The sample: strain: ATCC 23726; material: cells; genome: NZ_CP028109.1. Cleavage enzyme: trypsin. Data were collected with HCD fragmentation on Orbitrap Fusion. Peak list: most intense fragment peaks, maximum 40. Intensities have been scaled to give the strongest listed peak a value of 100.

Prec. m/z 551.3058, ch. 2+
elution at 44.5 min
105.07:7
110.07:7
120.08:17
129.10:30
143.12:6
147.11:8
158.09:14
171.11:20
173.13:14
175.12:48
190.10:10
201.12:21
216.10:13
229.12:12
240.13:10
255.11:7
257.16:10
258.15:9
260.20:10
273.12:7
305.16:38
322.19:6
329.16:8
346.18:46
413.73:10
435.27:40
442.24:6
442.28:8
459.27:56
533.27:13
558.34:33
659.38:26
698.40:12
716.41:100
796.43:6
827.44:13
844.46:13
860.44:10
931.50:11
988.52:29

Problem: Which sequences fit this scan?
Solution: LGSQGTVLGGGR
Confidence: confident

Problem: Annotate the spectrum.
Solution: 143.12 (a2), 158.09 (y1-NH3), 171.11 (b2), 173.13 (internal TV-CO), 175.12 (y1), 201.12 (internal TV), 216.10 (internal SQ), 240.13 (b3-H2O), 255.11 (internal GSQ-H2O), 258.15 (b3), 273.12 (internal GSQ), 329.16 (y4-NH3), 346.18 (y4), 413.73 (y9-H2O^2), 442.24 (y5-NH3), 459.27 (y5), 558.34 (y6), 659.38 (y7), 698.40 (y8-H2O), 716.41 (y8), 827.44 (y9-NH3), 844.46 (y9), 931.50 (y10), 988.52 (y11)

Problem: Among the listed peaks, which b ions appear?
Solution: b2 and b3.